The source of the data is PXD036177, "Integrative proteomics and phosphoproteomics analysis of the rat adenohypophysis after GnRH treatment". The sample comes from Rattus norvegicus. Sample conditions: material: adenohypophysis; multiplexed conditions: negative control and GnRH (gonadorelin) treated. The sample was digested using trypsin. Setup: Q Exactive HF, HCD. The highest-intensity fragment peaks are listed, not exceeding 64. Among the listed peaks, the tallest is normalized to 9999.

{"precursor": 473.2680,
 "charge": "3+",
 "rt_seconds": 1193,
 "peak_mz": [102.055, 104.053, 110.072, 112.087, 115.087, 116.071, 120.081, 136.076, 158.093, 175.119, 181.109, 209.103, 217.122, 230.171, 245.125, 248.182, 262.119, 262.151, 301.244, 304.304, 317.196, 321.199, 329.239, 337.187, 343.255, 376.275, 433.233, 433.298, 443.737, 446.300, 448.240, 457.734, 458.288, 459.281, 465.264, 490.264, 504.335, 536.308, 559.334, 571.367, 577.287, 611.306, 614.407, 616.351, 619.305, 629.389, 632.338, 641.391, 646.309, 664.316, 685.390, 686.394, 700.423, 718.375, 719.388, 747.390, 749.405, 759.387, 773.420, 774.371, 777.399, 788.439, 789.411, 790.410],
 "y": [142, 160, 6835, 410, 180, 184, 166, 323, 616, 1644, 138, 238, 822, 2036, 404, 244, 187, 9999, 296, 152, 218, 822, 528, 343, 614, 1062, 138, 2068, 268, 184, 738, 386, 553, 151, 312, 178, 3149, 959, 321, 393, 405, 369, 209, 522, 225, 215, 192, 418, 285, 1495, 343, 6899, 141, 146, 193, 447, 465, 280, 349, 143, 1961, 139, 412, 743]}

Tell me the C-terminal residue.
K (lysine).

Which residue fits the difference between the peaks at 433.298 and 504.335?
Gap: 71.037 | Match: alanine (A) | Residue mass: 71.037

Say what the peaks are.
376.275 → y1
433.298 → y2
504.335 → y3
641.391 → y4
321.199 → y4 2+
448.240 → b1
577.287 → b2
664.316 → b3
777.399 → b4
457.734 → b5 2+
646.309 → b3-H2O
759.387 → b4-H2O
749.405 → a4
102.055 → imm(E)
110.072 → imm(H)
230.171 → whole tag

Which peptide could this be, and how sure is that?
#1 (+229.16)-W(+31.99)ESLHAGK(+229.16) (90%)

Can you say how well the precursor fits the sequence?
theoretical_mz=473.2662; error=+3.8 ppm.

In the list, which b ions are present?
b1, b2, b3, b4 and b5.